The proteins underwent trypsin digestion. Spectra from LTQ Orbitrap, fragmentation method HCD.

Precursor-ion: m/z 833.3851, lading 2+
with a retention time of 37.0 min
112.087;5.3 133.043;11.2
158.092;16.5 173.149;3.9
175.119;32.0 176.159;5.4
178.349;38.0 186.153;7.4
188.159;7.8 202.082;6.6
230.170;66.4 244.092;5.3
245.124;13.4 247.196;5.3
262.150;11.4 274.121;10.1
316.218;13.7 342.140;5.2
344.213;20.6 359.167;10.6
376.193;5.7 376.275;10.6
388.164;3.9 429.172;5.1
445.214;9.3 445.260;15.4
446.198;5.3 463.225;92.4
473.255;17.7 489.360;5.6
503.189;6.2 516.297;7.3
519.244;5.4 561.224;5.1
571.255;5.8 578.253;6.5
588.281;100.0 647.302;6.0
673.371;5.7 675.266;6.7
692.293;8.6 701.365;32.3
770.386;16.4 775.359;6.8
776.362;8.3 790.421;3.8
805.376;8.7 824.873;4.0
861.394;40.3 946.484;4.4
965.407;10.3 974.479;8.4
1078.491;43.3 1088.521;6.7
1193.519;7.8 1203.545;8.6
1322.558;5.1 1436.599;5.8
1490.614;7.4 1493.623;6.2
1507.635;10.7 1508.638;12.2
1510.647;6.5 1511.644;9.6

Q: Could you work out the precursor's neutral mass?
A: 1664.756 Da, which is the difference m/z − 1.00728 multiplied by 2.

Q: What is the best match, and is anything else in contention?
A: [TMT6plex]-NEDLC[Carbamidomethyl]LNDSNSR [high, 99%]

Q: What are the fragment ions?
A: 588.281 -> b3, 463.225 -> y4, 230.170 -> tag ion, 1078.491 -> y9, 861.394 -> b5, 701.365 -> b4, 175.119 -> y1, 344.213 -> b1, 473.255 -> b2, 158.092 -> y1-NH3, 445.260 -> a2, 316.218 -> a1, 245.124 -> y2-NH3, 262.150 -> y2, 133.043 -> imm(C(cam)), 359.167 -> y3-NH3, 965.407 -> y8, 274.121 -> internal-LC[Carbamidomethyl], 445.214 -> y4-H2O, 805.376 -> y7, 1203.545 -> b8, 692.293 -> y6, 974.479 -> b6, 1193.519 -> y10, 1088.521 -> b7, 675.266 -> y6-NH3, 202.082 -> internal-SN, 578.253 -> y5, 503.189 -> internal-C[Carbamidomethyl]LND, 571.255 -> b3-NH3, 376.193 -> y3, 673.371 -> a4, 112.087 -> imm(R-NH3), 446.198 -> y4-NH3, 1322.558 -> y11, 561.224 -> y5-NH3, 946.484 -> a6, 824.873 -> p-NH3^2, 388.164 -> internal-C[Carbamidomethyl]LN